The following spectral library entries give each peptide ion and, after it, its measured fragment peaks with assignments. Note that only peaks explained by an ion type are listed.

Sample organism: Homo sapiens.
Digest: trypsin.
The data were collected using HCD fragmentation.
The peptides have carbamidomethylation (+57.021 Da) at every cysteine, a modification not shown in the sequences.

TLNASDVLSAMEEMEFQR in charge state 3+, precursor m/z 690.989
158.093	14	y_1-NH3
175.120	53	y_1
183.113	12	int(LS-H2O)
186.088	15	int(NA)
187.145	95	a_2
201.123	10	int(LS)
215.140	36	b_2
233.096	16	int(ME-CO)
259.091	14	int(EE)
261.091	33	int(ME)
286.152	12	y_2-NH3
302.136	9	int(SDV)
303.178	22	y_2
329.182	14	b_3
388.146	19	int(NASD)
400.219	9	b_4
433.221	11	y_3-NH3
450.247	66	y_3
579.290	68	y_4
584.267	13	b_6-H2O
602.277	18	b_6
683.333	16	b_7-H2O
684.319	15	b_7-NH3
701.342	25	b_7
710.330	82	y_5
814.432	12	b_8
821.362	17	y_6-H2O
822.350	12	y_6-NH3
839.373	96	y_6
950.407	20	y_7-H2O
951.393	13	y_7-NH3
954.482	10	b_10-H2O
968.416	100	y_7
1099.456	51	y_8
1257.526	36	y_10
1370.601	10	y_11
P(correct): 99%

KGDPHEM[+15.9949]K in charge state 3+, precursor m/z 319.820
70.066	50	Imm-P
74.061	9	y_1 2+
84.045	38	Imm-E-H2O
84.082	100	Imm-K-NH3
88.040	7	Imm-D
101.108	6	a_1
102.056	12	Imm-E
110.072	85	Imm-H
129.103	43	y_1-H2O
130.087	13	y_1-NH3
147.113	30	y_1
280.630	10	y_4 2+
284.123	20	b_3-NH3
294.152	7	y_2
297.157	21	y_5-CH4SO 2+
301.154	15	b_3
329.156	17	y_5 2+
560.253	8	y_4
P(correct): 90%

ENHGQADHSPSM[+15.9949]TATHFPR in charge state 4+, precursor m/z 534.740
175.119	100	y_1
272.172	66	y_2
278.654	46	y_4 2+
363.139	34	b_3-H2O
381.152	38	b_3
419.242	98	y_3
436.176	34	b_8-H2O 2+
530.485	29	prec-NH3 4+
548.219	29	b_5-H2O
556.303	82	y_4
580.780	52	y_10 2+
657.353	100	y_5
734.288	42	b_7-H2O
752.294	30	b_7
829.436	34	y_7
P(correct): 99%

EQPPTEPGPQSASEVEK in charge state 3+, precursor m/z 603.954
129.103	43	y_1-H2O
130.087	29	y_1-NH3
147.113	42	y_1
155.082	22	int(PG)
181.098	15	int(PT-H2O)
198.125	9	int(QP-CO)
199.109	10	int(PT)
217.083	19	int(SE)
226.119	33	int(QP)
230.116	9	a_2
240.099	57	b_2-H2O
241.080	18	b_2-NH3
258.110	38	b_2
258.146	32	y_2-H2O
276.157	25	y_2
278.151	20	int(PPT-H2O)
296.162	22	int(PPT)
310.141	13	int(PTE-H2O)
328.151	13	int(PTE)
355.164	10	b_3
375.226	24	y_3
380.192	19	int(PGPQ)
381.179	12	int(EPGP)
425.204	97	int(PPTE)
478.742	10	y_9-H2O 2+
479.233	23	y_9-NH3 2+
487.744	56	y_9 2+
564.782	68	y_11 2+
579.278	72	int(PPTEPG)
591.301	30	y_5
662.336	29	y_6
682.307	39	b_6
731.358	12	y_7-H2O
749.369	100	y_7
767.881	10	y_15-H2O 2+
768.375	14	y_15-NH3 2+
776.879	67	y_15 2+
836.391	11	b_8
860.406	26	y_8-NH3
877.429	16	y_8
974.479	28	y_9
1031.506	23	y_10
1128.558	31	y_11
P(correct): 99%